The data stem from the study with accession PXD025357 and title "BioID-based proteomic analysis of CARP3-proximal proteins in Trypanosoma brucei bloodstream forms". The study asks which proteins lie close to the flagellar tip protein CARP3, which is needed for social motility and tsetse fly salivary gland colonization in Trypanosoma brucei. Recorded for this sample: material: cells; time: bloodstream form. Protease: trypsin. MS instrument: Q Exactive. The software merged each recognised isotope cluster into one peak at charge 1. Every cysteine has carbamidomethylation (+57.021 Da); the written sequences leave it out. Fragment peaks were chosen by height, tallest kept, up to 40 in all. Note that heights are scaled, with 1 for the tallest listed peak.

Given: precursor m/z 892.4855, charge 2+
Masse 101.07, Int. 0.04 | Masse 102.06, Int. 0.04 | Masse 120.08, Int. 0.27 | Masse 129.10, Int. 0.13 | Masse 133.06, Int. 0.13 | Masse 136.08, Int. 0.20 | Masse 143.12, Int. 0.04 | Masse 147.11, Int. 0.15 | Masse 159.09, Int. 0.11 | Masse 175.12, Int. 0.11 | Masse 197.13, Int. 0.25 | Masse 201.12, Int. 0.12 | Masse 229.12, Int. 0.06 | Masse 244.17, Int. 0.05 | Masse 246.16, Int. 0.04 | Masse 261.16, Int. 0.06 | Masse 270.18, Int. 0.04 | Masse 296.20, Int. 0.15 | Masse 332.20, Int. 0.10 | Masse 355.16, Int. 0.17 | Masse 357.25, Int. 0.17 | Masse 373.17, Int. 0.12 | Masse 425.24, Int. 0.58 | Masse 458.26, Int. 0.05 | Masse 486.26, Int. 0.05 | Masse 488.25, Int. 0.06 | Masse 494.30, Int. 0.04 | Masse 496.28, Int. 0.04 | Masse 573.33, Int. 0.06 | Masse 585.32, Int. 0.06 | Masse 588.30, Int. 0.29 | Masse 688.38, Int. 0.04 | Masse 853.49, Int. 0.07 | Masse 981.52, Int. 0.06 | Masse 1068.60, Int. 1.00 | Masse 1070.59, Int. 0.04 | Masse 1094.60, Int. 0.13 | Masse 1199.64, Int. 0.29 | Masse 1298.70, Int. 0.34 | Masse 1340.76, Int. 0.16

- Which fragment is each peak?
  102.06  Imm-E
175.12  y1
201.12  a2
229.12  b2
246.16  y2
270.18  internal-GIV
355.16  b4-H2O
373.17  b4
458.26  a5
486.26  b5
496.28  internal-PALVD
573.33  y5
585.32  b6
1068.60  y10
1199.64  y11
1298.70  y12

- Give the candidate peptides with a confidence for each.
  DLSGIVMPALVDVVEAR (prob. 99%)